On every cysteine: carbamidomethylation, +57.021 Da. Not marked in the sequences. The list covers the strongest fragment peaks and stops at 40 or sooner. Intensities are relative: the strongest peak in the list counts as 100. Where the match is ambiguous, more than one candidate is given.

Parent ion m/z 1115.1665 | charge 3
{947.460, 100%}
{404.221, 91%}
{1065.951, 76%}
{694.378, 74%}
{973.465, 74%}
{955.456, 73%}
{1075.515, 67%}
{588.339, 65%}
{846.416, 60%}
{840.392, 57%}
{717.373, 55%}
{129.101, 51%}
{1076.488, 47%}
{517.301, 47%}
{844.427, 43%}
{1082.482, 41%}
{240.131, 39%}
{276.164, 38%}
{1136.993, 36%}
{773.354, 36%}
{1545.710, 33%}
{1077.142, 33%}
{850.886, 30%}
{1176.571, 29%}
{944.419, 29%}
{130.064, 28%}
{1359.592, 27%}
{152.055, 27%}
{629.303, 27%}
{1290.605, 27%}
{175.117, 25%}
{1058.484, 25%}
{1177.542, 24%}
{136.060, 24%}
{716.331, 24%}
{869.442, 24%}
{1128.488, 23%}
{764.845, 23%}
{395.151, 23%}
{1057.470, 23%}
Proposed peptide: KEIEESKEPGVEDTEWS[+79.9663]NTQTEEAIQTR
P(correct): 0.99
PTMs: phosphorylation on S17
Mass error: +0.0 ppm
Bond coverage: 16 of 27
Labelled peaks: y1 175.117 | b2-18 240.131 | y2 276.164 | y3 404.221 | y4 517.301 | y5 588.339 | b5 629.303 | b6 716.331 | y6 717.373 | y13-98(2+) 773.354 | b7 844.427 | y7 846.416 | b15(2+) 850.886 | y8 947.460 | b8-18 955.456 | b8 973.465 | y9-17 1058.484 | y9 1075.515 | precursor-98(3+) 1082.482 | y20-98(2+) 1136.993 | y10 1176.571 | y11 1290.605 | y13-98 1545.710

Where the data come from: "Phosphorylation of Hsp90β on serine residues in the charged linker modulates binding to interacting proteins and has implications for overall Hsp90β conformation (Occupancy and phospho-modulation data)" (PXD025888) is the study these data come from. The sample under study is from Homo sapiens. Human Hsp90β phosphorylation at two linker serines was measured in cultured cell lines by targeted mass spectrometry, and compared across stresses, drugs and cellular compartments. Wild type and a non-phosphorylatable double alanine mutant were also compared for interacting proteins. Analysis was carried out on Orbitrap Fusion.